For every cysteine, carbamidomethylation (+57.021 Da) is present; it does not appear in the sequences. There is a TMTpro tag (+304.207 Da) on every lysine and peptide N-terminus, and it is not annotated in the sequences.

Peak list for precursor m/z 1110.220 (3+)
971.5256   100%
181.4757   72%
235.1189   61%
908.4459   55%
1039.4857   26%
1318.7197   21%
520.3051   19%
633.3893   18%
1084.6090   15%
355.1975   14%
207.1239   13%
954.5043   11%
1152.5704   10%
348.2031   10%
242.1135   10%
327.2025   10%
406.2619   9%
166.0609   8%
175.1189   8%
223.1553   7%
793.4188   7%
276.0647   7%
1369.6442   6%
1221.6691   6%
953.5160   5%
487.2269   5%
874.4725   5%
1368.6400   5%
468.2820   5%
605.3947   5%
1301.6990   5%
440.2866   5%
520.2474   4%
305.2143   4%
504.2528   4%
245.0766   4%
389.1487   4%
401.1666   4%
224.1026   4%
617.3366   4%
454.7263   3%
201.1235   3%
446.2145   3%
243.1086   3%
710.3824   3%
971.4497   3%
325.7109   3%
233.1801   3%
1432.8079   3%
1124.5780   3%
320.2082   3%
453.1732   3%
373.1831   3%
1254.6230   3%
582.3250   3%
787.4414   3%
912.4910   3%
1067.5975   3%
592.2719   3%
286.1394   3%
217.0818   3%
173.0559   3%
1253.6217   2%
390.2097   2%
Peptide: TNLCDMITDLGDDELPHIPSGIINQSR
Certainty: almost certain, 99%
Could also be: none close
Modifications: only the fixed ones
Monoisotopic mass: 3327.6400 Da
Share of listed intensity explained: 78%
Backbone bonds with an ion: 19 of 26
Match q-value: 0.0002
Source protein: Striatin-3 (Strn3, Q9ERG2)
Organism: Mus musculus
Residues whose order the peaks leave open: L10-L15, G21-I22, Q25-S26
Identified fragments: 971.5256 (y9) | 235.1189 (internal PH) | 908.4459 (b5) | 1039.4857 (b6) | 1318.7197 (y12) | 520.3051 (b2) | 633.3893 (b3) | 1084.6090 (y10) | 355.1975 (internal IPSG) | 207.1239 (internal PH-28) | 954.5043 (y9-17) | 1152.5704 (b7) | 348.2031 (internal LPH) | 242.1135 (internal PSG) | 406.2619 (b1) | 175.1189 (y1) | 793.4188 (b4) | 276.0647 (internal CD) | 1369.6442 (b9 M+1) | 1221.6691 (y11) | 953.5160 (y9-18) | 487.2269 (y4-17) | 874.4725 (y8) | 1368.6400 (b9) | 468.2820 (internal PSGII) | 605.3947 (a3) | 1301.6990 (y12-17) | 305.2143 (whole tag) | 504.2528 (y4) | 245.0766 (internal DE) | 389.1487 (internal LCD) | 401.1666 (internal DLGD) | 224.1026 (internal PSG-18) | 617.3366 (y5) | 243.1086 (internal NQ) | 1124.5780 (a7) | 373.1831 (y3-17) | 1254.6230 (b8 M+1) | 582.3250 (internal PSGIIN) | 787.4414 (y7) | 286.1394 (internal DLG) | 217.0818 (internal TD) | 173.0559 (internal GD) | 1253.6217 (b8) | 390.2097 (y3)

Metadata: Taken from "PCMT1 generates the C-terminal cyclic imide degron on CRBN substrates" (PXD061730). Organisms in this study: Homo sapiens and Mus musculus. The sample: run type: fraction series; material: hippocampus; tmt channels: wild type and Crbn knockout mice (4 each); fraction: 10. Protein cleavage by trypsin. These are HCD spectra acquired on Orbitrap Eclipse.